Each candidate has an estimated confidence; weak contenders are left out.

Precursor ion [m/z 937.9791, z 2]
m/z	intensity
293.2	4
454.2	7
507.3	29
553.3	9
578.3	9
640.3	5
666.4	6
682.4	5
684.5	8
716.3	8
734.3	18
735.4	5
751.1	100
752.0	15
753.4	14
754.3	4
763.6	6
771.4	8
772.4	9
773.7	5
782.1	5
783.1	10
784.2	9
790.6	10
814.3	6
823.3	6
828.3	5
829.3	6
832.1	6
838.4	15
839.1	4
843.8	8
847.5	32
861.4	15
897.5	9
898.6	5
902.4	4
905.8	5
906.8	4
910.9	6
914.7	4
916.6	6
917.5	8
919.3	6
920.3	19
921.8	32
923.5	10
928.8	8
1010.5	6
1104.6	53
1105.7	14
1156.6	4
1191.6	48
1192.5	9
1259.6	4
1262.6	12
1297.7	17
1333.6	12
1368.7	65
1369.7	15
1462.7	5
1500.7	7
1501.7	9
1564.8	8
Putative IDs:
#1 VISIEAASPRGSEAPVEY | 99%
Precursor mass error: +0.8 ppm | Intensity explained: 48% | Cleavages seen: 10 of 17 | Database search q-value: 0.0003 | From protein: Protocadherin Fat 4 (FAT4, Q6V0I7) | Location: 1648-1665 | Protein's organism: Homo sapiens | Measured neutral mass: 1873.944 Da | Peptide ends: one end was not made by the enzyme
Assigned peaks: 293.2 y2-H2O; 507.3 y4; 578.3 y5; 666.4 b7-H2O; 684.5 b7; 753.4 b8-H2O; 754.3 b8-H2O isotope; 771.4 b8; 783.1 b16++; 832.1 y16++; 847.5 b17++; 928.8 p-H2O++; 1104.6 y10; 1105.7 y10 isotope; 1191.6 y11; 1192.5 y11 isotope; 1262.6 y12; 1297.7 b13; 1333.6 y13; 1368.7 b14; 1369.7 b14 isotope; 1462.7 y14; 1564.8 b16

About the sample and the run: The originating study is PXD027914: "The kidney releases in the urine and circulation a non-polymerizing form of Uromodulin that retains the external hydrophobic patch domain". The sample is from Homo sapiens. Experimental condition: method: Orbitrap Fusion Lumos, chymotrypsin digest, CID. The peptides come from proteins digested with chymotrypsin. Precursor fragmentation: CID. The fragment scans are low resolution (about ±0.5 m/z).